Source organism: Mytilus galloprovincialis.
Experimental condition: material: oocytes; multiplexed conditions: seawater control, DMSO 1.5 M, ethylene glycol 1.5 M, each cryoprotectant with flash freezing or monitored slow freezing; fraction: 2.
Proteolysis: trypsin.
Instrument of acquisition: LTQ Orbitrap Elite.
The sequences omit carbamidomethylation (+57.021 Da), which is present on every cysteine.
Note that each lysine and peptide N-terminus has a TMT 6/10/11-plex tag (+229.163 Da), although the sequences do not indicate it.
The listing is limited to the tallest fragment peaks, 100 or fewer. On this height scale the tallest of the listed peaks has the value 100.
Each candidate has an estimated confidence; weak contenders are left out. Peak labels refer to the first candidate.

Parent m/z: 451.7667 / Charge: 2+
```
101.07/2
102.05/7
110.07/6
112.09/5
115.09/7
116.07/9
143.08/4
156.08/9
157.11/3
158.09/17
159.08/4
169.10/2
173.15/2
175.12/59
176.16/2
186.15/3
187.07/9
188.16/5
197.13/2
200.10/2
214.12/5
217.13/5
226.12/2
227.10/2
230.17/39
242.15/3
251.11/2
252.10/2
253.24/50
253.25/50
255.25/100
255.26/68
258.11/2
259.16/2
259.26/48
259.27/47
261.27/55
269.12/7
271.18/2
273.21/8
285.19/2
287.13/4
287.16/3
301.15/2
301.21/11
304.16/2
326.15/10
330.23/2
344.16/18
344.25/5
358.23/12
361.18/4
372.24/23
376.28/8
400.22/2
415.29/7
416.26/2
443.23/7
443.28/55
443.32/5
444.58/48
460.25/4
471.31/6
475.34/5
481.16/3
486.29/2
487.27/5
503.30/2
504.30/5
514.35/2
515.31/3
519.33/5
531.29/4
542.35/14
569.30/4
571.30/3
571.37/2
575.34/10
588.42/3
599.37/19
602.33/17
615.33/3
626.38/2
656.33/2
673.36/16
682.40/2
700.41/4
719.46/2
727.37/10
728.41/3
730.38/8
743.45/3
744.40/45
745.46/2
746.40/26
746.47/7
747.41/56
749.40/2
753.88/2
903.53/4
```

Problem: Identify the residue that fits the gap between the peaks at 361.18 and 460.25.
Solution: Between the peaks lies a gap of 99.07, matching valine (V), for which the residue mass is 99.07.

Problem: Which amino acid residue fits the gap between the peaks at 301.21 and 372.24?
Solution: Gap of 71.03 observed, consistent with residue mass 71.04 for alanine (A).

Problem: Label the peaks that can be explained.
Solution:
Imm-E	102.05
Imm-R-NH3	112.09
y1-H2O	157.11
y1-NH3	158.09
y1	175.12
intact tag	230.17
AAV internal	242.15
a1	273.21
y2-NH3	287.13
b1	301.21
y2	304.16
y3-NH3	344.16
a2	344.25
y3	361.18
b2	372.24
a3	415.29
y4-NH3	443.23
b3	443.28
y4	460.25
a4	514.35
y5	531.29
b4	542.35
b5	599.37
y6	602.33
b6	728.41

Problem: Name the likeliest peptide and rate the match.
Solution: AAAVGER [99%]

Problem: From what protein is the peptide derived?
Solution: Beta-hexosaminidase (MGAL_10B046843, A0A8B6FAD1), residues 492 to 498.

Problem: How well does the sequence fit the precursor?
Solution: The deviation from the calculated m/z of 451.7665 is +0.5 ppm.